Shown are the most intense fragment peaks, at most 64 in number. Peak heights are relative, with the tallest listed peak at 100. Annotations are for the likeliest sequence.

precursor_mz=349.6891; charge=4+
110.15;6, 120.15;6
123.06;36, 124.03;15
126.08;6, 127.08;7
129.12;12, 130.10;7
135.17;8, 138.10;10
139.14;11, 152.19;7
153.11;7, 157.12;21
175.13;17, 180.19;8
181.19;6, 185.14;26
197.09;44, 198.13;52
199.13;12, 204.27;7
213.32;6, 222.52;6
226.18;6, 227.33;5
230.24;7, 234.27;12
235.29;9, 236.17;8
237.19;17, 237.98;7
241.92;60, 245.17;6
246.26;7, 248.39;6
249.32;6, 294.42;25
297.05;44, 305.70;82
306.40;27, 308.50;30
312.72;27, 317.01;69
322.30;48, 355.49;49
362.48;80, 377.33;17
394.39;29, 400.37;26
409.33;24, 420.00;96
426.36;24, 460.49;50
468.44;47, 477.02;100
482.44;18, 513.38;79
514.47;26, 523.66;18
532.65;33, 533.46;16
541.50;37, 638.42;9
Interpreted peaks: -
Best match: no peptide assigned

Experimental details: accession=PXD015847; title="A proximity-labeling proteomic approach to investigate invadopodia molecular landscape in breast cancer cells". The specimen is from Homo sapiens. Experimental condition: strain: MDA-MB-231; material: cells; extract: avidin pulldown of biotinylated proteins. Enzyme used for proteolysis: trypsin. Data were collected on LTQ Orbitrap Velos. Fragment m/z values are accurate only to about 0.5.